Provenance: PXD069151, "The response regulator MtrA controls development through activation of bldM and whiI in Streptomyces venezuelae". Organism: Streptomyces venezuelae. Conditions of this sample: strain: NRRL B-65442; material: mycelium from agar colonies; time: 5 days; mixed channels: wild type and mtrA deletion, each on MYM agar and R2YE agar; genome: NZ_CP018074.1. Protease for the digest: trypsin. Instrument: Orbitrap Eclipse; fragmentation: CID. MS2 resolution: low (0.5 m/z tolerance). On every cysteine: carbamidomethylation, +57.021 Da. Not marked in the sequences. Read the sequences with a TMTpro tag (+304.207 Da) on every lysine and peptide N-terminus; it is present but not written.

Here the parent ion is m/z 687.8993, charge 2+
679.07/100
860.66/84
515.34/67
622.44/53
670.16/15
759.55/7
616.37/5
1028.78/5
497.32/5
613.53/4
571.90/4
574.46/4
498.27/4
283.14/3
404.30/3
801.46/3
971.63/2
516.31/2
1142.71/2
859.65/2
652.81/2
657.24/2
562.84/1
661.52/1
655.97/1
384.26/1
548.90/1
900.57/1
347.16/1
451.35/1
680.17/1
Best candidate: VAVNATPANTL
Reliability: 0.99
Formula: C54[13C]7H104N14[15N]2O19
Calculated mass: 1373.7839 Da
Intensity explained: 74%
Backbone bonds with an ion: 6 of 10
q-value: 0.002
Protein match: Deoxyribose-phosphate aldolase (deoC, A0A5P2B4B9)
Precursor neutral mass: 1373.784 Da
Interpreted peaks: 515.34 y5 | 616.37 y6 | 801.46 y8 | 971.63 y10 | 404.30 b1 | 574.46 b3 | 759.55 b5 | 860.66 b6 | 1028.78 b8 | 1142.71 b9 | 497.32 y5-H2O | 679.07 precursor-H2O++ | 516.31 y5 iso1